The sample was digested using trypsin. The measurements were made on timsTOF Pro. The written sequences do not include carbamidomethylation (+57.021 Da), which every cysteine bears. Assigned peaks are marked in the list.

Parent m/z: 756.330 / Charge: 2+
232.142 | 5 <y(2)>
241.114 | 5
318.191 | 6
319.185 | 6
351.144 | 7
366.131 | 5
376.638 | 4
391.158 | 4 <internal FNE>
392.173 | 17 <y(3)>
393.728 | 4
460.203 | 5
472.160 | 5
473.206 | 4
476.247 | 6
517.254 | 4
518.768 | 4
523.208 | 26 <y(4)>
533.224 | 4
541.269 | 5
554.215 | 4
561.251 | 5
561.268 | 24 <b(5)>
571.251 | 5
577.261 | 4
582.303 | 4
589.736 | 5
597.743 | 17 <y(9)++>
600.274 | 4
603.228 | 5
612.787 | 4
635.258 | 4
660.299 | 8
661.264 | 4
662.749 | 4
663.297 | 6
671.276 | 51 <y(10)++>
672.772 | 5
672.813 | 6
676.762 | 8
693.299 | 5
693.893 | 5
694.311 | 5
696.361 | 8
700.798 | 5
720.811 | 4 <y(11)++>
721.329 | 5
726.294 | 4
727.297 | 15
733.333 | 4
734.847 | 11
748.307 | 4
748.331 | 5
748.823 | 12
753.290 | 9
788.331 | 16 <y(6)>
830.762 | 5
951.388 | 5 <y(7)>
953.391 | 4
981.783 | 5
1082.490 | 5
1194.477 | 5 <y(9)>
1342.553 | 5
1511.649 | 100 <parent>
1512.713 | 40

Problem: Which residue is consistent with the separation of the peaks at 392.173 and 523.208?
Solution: Subtraction gives 131.035, which matches the residue mass of methionine (M) (131.040).

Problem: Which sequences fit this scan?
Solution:
* AVFNEYQHMCGR [0.99]

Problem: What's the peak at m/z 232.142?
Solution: Identity of m/z 232.142: y(2) - the last 2 residues (GR), charge 1+.